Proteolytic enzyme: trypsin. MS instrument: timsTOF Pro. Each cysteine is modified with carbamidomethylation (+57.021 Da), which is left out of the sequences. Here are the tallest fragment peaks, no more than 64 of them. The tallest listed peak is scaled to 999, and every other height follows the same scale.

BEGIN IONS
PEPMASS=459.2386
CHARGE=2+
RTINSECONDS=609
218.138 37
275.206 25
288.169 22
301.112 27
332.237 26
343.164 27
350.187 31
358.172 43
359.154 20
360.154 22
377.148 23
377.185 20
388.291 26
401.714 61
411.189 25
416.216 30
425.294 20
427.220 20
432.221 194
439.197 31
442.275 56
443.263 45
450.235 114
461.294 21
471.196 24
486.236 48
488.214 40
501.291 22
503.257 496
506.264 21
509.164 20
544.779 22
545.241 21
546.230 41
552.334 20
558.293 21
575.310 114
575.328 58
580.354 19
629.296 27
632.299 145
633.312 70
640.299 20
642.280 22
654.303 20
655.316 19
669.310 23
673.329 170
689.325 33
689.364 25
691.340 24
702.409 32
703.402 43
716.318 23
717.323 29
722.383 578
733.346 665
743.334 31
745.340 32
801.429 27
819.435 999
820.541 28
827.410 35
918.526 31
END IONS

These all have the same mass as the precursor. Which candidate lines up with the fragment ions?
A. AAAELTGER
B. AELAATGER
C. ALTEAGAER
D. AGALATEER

C, sequence ALTEAGAER. Matched b and y ions per candidate: 2 for A, 0 for B, 4 for C and 0 for D.

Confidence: confident
Explained peaks: 358.172 = y3-NH3; 359.154 = internal TEAG; 432.221 = y4; 450.235 = parent-H2O++; 486.236 = y5-NH3; 503.257 = y5; 632.299 = y6; 716.318 = y7-NH3; 733.346 = y7